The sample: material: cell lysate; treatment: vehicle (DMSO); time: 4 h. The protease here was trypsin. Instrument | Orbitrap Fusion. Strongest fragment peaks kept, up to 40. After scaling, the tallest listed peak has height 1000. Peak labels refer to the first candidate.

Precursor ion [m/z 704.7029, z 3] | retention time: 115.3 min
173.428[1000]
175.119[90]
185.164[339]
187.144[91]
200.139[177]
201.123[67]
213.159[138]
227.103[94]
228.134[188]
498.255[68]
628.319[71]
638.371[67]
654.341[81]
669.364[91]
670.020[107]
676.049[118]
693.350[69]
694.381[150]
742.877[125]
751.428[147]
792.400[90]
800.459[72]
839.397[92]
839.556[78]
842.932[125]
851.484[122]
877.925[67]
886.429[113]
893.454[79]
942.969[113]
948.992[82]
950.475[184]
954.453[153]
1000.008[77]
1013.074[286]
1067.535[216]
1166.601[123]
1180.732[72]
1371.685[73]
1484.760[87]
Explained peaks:
y3 +WRH 498.255
y5 +GV 654.341
y8 +DAN 954.453
y9 +L 1067.535
y10 +V 1166.601
y13^2+ +NGF 742.877
y14^2+ +V 792.400
y15^2+ +T 842.932
y16^2+ +T 893.454
y17^2+ +N 950.475
y18^2+ +V 1000.008
b2 +LV 213.159
a2 185.164
Likeliest peptide: LVNTTVNGFVLDANGVWRH 0.99
Molecular formula: C95H146N28O27
Explained intensity: 32%
Backbone bonds with an ion: 11 of 18
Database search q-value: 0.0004
Species: [Clostridium] asparagiforme
Measured neutral mass: 2111.087 Da